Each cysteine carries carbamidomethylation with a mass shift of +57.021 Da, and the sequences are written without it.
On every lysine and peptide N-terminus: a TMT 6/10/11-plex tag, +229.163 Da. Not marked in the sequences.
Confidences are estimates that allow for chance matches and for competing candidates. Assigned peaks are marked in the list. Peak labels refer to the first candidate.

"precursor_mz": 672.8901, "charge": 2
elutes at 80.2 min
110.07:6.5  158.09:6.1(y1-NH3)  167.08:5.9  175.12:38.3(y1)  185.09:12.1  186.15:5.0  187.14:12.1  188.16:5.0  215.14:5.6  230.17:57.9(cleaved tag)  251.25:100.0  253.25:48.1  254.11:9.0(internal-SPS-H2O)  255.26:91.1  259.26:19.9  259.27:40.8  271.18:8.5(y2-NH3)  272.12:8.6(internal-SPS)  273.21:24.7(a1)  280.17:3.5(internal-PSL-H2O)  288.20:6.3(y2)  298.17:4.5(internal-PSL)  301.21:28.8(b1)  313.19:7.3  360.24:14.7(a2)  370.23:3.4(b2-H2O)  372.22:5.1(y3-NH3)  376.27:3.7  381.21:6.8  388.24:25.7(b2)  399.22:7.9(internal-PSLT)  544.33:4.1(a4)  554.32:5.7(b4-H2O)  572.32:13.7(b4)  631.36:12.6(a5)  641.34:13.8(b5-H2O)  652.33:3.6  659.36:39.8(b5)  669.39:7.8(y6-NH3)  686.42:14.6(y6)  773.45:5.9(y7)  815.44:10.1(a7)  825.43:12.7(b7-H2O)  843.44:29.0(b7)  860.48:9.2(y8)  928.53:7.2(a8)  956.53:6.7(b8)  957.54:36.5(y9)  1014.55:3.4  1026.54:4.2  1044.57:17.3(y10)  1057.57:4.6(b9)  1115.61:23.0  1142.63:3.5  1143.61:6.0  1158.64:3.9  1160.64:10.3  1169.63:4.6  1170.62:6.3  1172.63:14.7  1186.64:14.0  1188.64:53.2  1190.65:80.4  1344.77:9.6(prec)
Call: ASPSSPSLTIR
Reliability: confident
Mods: only the fixed ones
Elemental formula: C55[13C]4H102N15[15N]O19
Monoisotopic mass: 1343.7612 Da
Mass error: +3.3 ppm
Explained intensity: 46%
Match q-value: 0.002
Protein match: Collagen, type VI, alpha (MGAL_10B022863, A0A8B6H779)
Protein positions: 3043-3053
Taxon: Mytilus galloprovincialis

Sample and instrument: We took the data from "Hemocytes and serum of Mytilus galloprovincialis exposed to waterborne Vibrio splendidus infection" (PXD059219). Derived from Mytilus galloprovincialis. For digestion, trypsin was used. The instrument in this experiment was LTQ Orbitrap Elite.